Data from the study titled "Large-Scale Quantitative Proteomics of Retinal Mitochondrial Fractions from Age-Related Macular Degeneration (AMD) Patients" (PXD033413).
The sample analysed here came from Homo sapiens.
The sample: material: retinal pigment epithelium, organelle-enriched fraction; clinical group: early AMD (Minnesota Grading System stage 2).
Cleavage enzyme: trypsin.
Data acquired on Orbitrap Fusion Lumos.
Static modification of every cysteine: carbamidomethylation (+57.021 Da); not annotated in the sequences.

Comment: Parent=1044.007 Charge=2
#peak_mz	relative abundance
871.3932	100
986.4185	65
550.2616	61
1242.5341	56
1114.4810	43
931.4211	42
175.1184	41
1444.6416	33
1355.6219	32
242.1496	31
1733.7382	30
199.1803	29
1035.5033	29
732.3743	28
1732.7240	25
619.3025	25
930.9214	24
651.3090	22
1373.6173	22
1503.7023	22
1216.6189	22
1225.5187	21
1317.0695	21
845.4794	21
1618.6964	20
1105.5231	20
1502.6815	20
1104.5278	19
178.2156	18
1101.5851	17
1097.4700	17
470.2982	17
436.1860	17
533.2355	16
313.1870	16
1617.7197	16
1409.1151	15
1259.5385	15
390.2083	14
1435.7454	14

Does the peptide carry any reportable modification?
The answer is yes: deamidation on N10.

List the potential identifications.
LIKDDFLQQN(deam)GYTPYDR [high]

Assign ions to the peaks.
y_1 = 175.1184, y_4 = 550.2616, y_5 = 651.3090, y_7 = 871.3932, y_8 = 986.4185, y_9 = 1114.4810, y_10 = 1242.5341, y_11 = 1355.6219, y_12 = 1502.6815, y_13 = 1617.7197, y_14 = 1732.7240, y_15^2 = 930.9214, b_4 = 470.2982, b_7 = 845.4794, b_9 = 1101.5851, b_10 = 1216.6189, y_3-NH3 = 436.1860, y_4-NH3 = 533.2355, y_10-NH3 = 1225.5187, a_2 = 199.1803, prec-NH3^2 = 1035.5033, internal LQ = 242.1496, y_15^2 iso1 = 931.4211, y_14 iso1 = 1733.7382